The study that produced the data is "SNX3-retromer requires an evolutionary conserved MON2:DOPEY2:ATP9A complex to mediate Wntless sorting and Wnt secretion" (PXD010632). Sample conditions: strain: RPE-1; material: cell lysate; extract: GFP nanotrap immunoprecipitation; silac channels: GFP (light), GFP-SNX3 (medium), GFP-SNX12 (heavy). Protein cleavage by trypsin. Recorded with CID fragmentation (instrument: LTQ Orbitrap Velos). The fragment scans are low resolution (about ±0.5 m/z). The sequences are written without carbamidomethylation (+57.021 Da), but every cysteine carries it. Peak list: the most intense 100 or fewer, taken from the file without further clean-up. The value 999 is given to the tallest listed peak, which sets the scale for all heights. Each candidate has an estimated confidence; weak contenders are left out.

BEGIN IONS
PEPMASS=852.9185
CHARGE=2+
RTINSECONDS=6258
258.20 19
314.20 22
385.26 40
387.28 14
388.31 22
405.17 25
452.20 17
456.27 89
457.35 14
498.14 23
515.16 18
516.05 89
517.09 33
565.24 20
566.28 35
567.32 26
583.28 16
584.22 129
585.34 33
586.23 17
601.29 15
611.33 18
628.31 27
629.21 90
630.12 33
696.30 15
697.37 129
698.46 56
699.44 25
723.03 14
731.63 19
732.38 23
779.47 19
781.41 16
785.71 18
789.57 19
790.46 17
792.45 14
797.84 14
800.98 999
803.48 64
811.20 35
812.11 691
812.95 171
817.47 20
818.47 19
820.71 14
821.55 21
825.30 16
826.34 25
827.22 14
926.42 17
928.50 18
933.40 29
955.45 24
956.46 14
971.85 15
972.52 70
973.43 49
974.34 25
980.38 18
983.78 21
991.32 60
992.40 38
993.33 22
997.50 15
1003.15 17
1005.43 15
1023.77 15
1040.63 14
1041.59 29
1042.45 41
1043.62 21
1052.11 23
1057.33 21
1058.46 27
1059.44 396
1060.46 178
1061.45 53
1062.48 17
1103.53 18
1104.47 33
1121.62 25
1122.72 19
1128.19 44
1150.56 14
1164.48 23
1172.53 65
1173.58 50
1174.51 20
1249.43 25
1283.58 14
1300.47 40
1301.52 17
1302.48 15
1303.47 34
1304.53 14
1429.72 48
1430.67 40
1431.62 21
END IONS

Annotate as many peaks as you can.
314.20: y2 | 385.26: y3 | 456.27: y4 | 584.22: y5 | 697.37: y6 | 972.52: y8 | 1059.44: y9 | 1172.53: y10 | 1429.72: y12 | 405.17: b3 | 1121.62: b9 | 1249.43: b10 | 566.28: y5-H2O | 826.34: y7-H2O | 955.45: y8-NH3 | 1041.59: y9-H2O | 1042.45: y9-NH3 | 516.05: b4-NH3 | 628.31: b5-H2O | 629.21: b5-NH3 | 991.32: b8-NH3 | 1104.47: b9-NH3 | 1303.47: b11-NH3 | 457.35: y4 M+1 | 517.09: b4-NH3 M+1 | 585.34: y5 M+1 | 630.12: b5-NH3 M+1 | 698.46: y6 M+1 | 827.22: y7-H2O M+1 | 956.46: y8-NH3 M+1 | 973.43: y8 M+1 | 992.40: b8-NH3 M+1 | 1043.62: y9-NH3 M+1 | 1060.46: y9 M+1 | 1122.72: b9 M+1 | 1173.58: y10 M+1 | 1304.53: b11-NH3 M+1 | 1430.67: y12 M+1

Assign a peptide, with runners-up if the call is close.
QM[Oxidation]EQISQFLQAAER[Label:13C(6)15N(4)], probability 99%